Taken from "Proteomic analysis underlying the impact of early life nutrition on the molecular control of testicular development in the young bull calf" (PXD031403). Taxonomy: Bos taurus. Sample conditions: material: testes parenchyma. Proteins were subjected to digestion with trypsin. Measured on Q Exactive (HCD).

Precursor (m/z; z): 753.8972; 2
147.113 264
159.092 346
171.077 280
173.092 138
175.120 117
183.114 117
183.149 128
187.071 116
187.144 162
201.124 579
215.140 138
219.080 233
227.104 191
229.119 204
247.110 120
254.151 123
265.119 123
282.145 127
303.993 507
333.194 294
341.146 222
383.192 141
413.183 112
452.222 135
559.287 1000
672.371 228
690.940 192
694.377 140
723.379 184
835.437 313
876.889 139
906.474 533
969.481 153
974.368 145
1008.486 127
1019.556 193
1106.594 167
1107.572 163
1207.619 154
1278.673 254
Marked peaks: 559.287 y4, 201.124 a2, 906.474 y7, 159.092 W immonium, 835.437 y6, 333.194 y2, 147.113 y1, 1278.673 y11, 672.371 y5, 229.119 b2, 1019.556 y8, 227.104 internal PE, 1106.594 y9, 383.192 b4-H2O, 173.092 internal AT, 282.145 b3-H2O, 413.183 internal PEW
Putative IDs: {"EVATSLAYLPEWK": "very strong"}
Modified residues: none | Molecular formula: C71H107N15O21 | Intensity explained: 56% | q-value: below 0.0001 | Observed mass: 1505.780 Da | Residues the ladder does not order: E1-V2, A3-T4, P10-E11